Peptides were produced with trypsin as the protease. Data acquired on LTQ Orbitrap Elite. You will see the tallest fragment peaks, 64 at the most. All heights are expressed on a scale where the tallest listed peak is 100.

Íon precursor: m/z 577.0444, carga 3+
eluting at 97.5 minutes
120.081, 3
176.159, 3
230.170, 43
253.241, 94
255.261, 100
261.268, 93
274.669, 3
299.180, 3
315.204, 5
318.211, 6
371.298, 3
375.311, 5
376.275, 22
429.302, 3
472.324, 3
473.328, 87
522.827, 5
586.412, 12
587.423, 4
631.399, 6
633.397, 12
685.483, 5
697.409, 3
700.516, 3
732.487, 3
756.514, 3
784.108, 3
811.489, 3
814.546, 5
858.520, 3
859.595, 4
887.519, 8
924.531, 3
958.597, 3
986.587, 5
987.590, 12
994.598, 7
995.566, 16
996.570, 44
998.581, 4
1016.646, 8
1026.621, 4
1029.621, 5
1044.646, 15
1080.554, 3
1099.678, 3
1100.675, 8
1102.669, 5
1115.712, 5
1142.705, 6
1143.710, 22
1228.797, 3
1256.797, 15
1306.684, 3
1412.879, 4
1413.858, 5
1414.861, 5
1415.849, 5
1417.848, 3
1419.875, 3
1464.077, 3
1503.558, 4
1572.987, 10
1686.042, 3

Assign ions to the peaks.
  376.275 y1 +K[+229.1629]
  473.328 y2 +P
  586.412 y3 +L
  685.483 y4 +V
  1029.621 y7 +NTE
  1142.705 y8 +L
  587.423 b1 +[+229.1629]-K[+229.1629]
  700.516 b2 +L
  814.546 b3 +N
  1044.646 b5 +TE
  522.827 b5 2+
  1143.710 b6 +V
  1256.797 b7 +L
  1026.621 b5-H2O
  1016.646 a5
  1115.712 a6
  1228.797 a7
  230.170 tag ion

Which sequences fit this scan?
[+229.1629]-K[+229.1629]LNTEVLPK[+229.1629]
ID confidence: 99%